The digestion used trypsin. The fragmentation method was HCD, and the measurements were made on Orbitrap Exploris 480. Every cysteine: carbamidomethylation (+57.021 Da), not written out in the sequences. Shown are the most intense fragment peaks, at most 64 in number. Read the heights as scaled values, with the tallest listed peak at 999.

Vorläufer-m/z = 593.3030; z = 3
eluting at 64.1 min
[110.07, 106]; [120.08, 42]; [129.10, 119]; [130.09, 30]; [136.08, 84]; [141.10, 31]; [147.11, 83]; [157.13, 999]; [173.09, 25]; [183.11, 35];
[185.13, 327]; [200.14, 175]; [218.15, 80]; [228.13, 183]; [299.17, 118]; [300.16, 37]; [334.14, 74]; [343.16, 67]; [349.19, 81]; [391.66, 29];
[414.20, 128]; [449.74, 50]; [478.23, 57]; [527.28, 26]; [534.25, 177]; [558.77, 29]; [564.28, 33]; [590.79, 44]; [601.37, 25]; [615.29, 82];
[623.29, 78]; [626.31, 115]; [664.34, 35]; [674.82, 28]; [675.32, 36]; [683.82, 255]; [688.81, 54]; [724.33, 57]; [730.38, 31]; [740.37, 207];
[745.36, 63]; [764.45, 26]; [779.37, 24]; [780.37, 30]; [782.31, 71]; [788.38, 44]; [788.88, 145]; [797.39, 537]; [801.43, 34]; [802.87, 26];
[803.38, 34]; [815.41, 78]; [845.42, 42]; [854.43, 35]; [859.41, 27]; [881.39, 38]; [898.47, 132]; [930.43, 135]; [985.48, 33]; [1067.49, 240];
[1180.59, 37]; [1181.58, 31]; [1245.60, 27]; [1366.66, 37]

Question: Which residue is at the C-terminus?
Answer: Residue: lysine (K).

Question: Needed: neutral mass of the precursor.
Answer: Subtract 1.00728 from the m/z and multiply the result by 3: 1776.887 Da.

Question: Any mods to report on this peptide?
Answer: None to report.

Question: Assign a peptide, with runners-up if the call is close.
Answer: ALNLDAIHDTVHEMAK [0.99]

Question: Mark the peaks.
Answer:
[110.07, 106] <imm. H>; [120.08, 42] <unknown>; [129.10, 119] <y1-H2O>; [130.09, 30] <y1-NH3>; [136.08, 84] <unknown>; [141.10, 31] <unknown>; [147.11, 83] <y1>; [157.13, 999] <a2>; [173.09, 25] <unknown>; [183.11, 35] <unknown>;
[185.13, 327] <b2>; [200.14, 175] <y2-H2O>; [218.15, 80] <y2>; [228.13, 183] <internal-LN>; [299.17, 118] <b3>; [300.16, 37] <internal-LDA>; [334.14, 74] <unknown>; [343.16, 67] <internal-NLD>; [349.19, 81] <y3>; [391.66, 29] <unknown>;
[414.20, 128] <internal-NLDA>; [449.74, 50] <unknown>; [478.23, 57] <y4>; [527.28, 26] <b5>; [534.25, 177] <y9 2+>; [558.77, 29] <unknown>; [564.28, 33] <unknown>; [590.79, 44] <y10 2+>; [601.37, 25] <unknown>; [615.29, 82] <y5>;
[623.29, 78] <unknown>; [626.31, 115] <y11 2+>; [664.34, 35] <unknown>; [674.82, 28] <y12-H2O 2+>; [675.32, 36] <y12-H2O 2+ M+1>; [683.82, 255] <y12 2+>; [688.81, 54] <unknown>; [724.33, 57] <unknown>; [730.38, 31] <unknown>; [740.37, 207] <y13 2+>;
[745.36, 63] <unknown>; [764.45, 26] <unknown>; [779.37, 24] <unknown>; [780.37, 30] <unknown>; [782.31, 71] <unknown>; [788.38, 44] <y14-H2O 2+>; [788.88, 145] <y14-NH3 2+>; [797.39, 537] <y14 2+>; [801.43, 34] <unknown>; [802.87, 26] <unknown>;
[803.38, 34] <unknown>; [815.41, 78] <y7>; [845.42, 42] <y15-NH3 2+>; [854.43, 35] <unknown>; [859.41, 27] <unknown>; [881.39, 38] <unknown>; [898.47, 132] <unknown>; [930.43, 135] <y8>; [985.48, 33] <unknown>; [1067.49, 240] <y9>;
[1180.59, 37] <unknown>; [1181.58, 31] <unknown>; [1245.60, 27] <unknown>; [1366.66, 37] <unknown>
Looks chimeric with: HLGPDM(ox)DVPAGDIGVGGR (3+), giving 730.38 (y8); 782.31 (b7); 801.43 (y9); 898.47 (y10)